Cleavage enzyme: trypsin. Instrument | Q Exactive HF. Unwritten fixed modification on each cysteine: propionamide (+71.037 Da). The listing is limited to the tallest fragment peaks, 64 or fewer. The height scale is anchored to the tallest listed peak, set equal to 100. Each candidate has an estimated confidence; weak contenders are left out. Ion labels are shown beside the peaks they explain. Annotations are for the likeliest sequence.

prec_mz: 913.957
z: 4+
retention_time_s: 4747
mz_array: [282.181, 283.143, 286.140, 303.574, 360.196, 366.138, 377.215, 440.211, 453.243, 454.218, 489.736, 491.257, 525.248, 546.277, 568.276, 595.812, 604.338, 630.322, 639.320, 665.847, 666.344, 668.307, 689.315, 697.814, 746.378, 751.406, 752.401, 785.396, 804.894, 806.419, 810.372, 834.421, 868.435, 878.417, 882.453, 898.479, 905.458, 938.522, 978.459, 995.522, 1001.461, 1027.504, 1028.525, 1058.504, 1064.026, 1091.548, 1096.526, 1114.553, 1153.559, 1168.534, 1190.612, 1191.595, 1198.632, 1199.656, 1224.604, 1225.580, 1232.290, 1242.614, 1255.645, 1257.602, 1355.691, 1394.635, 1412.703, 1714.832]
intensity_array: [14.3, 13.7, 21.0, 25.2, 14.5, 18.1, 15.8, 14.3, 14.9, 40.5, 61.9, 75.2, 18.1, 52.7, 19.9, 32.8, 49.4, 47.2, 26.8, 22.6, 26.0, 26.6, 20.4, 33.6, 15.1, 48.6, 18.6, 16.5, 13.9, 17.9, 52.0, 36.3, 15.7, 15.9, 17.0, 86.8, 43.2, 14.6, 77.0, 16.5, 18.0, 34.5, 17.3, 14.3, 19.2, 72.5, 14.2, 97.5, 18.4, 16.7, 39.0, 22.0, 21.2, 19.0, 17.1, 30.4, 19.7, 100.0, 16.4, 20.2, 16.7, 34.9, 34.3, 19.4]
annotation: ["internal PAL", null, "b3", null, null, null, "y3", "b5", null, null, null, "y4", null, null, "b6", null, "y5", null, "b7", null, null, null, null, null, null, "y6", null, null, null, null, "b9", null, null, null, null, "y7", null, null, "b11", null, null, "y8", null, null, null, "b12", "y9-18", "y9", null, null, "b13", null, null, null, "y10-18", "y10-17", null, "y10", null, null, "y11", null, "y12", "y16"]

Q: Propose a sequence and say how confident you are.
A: VGEPGQAGNPALVSAYGAGLEGGSTGIQSEFFINTTR
Probability: 0.90

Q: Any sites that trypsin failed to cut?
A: No missed sites.

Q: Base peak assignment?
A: m/z 1242.614 = y10; the last 10 residues (QSEFFINTTR), charge 1+.